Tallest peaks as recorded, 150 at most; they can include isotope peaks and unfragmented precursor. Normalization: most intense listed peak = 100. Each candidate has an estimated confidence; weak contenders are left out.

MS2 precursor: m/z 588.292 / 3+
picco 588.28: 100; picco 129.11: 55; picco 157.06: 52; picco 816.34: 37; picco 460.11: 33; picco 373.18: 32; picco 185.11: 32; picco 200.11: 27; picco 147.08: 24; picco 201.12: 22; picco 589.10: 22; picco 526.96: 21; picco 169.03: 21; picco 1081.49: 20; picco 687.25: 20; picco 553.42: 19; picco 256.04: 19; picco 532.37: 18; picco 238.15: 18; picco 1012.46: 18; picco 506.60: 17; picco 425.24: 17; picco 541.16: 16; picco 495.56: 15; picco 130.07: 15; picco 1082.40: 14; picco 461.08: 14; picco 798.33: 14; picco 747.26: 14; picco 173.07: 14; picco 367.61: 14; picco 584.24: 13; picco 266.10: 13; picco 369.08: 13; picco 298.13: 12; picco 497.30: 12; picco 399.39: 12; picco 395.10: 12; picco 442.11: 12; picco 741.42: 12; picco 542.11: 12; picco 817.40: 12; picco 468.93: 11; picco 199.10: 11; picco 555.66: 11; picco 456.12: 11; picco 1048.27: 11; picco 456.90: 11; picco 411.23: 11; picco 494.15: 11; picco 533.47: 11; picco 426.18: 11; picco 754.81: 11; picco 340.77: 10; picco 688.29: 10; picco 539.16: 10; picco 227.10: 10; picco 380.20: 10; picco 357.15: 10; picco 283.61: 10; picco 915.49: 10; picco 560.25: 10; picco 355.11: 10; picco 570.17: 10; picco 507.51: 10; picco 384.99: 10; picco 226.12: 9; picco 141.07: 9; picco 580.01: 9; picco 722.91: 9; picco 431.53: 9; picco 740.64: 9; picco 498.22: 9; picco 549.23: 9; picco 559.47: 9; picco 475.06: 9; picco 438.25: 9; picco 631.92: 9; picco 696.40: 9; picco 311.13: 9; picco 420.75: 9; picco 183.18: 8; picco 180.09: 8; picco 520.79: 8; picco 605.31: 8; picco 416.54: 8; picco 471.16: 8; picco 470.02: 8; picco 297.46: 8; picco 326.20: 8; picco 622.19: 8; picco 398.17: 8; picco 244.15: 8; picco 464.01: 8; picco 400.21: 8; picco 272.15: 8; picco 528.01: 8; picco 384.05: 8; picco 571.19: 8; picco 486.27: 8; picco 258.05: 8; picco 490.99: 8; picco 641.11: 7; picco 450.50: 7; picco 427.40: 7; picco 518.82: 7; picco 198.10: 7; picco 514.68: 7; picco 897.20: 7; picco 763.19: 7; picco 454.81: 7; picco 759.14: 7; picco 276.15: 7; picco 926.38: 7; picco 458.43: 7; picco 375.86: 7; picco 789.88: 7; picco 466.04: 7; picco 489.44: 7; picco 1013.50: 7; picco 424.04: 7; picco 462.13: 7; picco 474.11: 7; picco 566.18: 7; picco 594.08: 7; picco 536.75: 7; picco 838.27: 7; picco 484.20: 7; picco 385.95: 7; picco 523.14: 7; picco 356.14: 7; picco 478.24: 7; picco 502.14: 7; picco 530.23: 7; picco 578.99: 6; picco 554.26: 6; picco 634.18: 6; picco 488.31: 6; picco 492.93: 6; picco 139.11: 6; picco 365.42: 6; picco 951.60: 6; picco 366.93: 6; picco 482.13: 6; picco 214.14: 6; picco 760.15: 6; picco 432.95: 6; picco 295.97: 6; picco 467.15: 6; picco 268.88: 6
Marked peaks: 147.08 = y(1), 276.15 = y(2), 373.18 = y(3), 460.11 = y(4), 687.25 = y(6), 816.34 = y(7), 915.49 = y(8), 1012.46 = y(9), 506.60 = y(9)²⁺, 526.96 = y(14)³⁺, 185.11 = b(2), 256.04 = b(3), 456.12 = b(5), 584.24 = b(6), 474.11 = b(9)²⁺, 258.05 = y(2)-H2O, 355.11 = y(3)-H2O, 442.11 = y(4)-H2O, 798.33 = y(7)-H2O, 566.18 = b(6)-H2O, 157.06 = a(2), 539.16 = b(11)-H3PO4²⁺ or b(10)²⁺, 461.08 = y(4)+i, 688.29 = y(6)+i, 817.40 = y(7)+i, 1013.50 = y(9)+i
Candidate: SPAEAKS(ph)PVEVKSPEK (prob. 99%)
Mods: phosphorylation on S7; Elemental formula: C73H124N19O29P; Monoisotopic mass: 1761.8550 Da; Intensity explained: 26%; Organism: Rattus norvegicus; Precursor neutral mass: 1761.854 Da

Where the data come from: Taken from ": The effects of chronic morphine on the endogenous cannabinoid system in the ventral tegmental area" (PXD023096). Derived from Rattus norvegicus. Sample conditions: strain: Sprague Dawley; material: ventral tegmental area tissue; extract: RIPA lysate, SDS-PAGE in-gel trypsin digest. The measurements were made on Orbitrap Fusion Lumos. Low-resolution MS/MS; allow 0.5 m/z on fragment masses.